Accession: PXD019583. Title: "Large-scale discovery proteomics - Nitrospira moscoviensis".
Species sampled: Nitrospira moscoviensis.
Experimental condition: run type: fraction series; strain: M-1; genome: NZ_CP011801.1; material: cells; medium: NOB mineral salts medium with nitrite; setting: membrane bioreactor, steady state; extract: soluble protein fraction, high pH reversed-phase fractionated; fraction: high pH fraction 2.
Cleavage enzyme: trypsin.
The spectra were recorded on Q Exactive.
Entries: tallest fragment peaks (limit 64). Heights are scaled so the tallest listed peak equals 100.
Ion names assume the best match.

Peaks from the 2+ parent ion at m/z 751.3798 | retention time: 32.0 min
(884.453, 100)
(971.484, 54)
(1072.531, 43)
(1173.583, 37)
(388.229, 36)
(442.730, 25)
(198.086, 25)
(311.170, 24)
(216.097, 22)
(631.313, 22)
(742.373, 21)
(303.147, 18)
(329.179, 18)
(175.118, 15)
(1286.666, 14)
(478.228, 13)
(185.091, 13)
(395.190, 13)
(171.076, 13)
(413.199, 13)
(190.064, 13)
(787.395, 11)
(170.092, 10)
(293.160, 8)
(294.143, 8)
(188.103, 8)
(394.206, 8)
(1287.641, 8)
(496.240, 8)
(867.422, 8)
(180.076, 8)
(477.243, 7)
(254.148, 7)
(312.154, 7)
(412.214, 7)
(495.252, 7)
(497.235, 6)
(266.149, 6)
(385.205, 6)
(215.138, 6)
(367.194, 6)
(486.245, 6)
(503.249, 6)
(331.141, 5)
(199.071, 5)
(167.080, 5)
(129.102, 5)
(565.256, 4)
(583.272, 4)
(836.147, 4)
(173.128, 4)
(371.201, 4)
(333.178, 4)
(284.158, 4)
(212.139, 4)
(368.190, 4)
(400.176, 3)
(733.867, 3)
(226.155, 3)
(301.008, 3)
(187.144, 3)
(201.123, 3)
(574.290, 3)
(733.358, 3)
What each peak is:
175.118 y1
388.229 y3
503.249 y4
574.290 y5
631.313 y6
787.395 y7
394.206 y7++
884.453 y8
442.730 y8++
971.484 y9
486.245 y9++
1072.531 y10
1173.583 y11
1286.666 y12
216.097 b2
329.179 b3
371.201 y3-NH3
385.205 y7-H2O++
867.422 y8-NH3
477.243 y9-H2O++
198.086 b2-H2O
199.071 b2-NH3
311.170 b3-H2O
312.154 b3-NH3
412.214 b4-H2O
413.199 b4-NH3
188.103 a2
742.373 parent-H2O++
167.080 int(SP-H2O)
173.128 int(SL-CO)
185.091 int(SP)
187.144 int(LT-CO)
201.123 int(SL)
215.138 int(LT)
226.155 int(PK(fo)-CO)
254.148 int(PK(fo))
497.235 int(PK(fo)GAD)
Peptide candidates:
#1 QSLTTSPK(fo)GADNVR, probable
Modified residues: formylation on K8 | Monoisotopic mass: 1500.7532 Da | Intensity explained: 76% | Bond coverage: 11 of 13 | Protein: Uncharacterized protein (NITMOv2_4475, A0A0K2GIZ3) | Protein's organism: Nitrospira moscoviensis | Precursor neutral mass: 1500.745 Da | Order not fixed by the main ion series: Q1-S2, N12-V13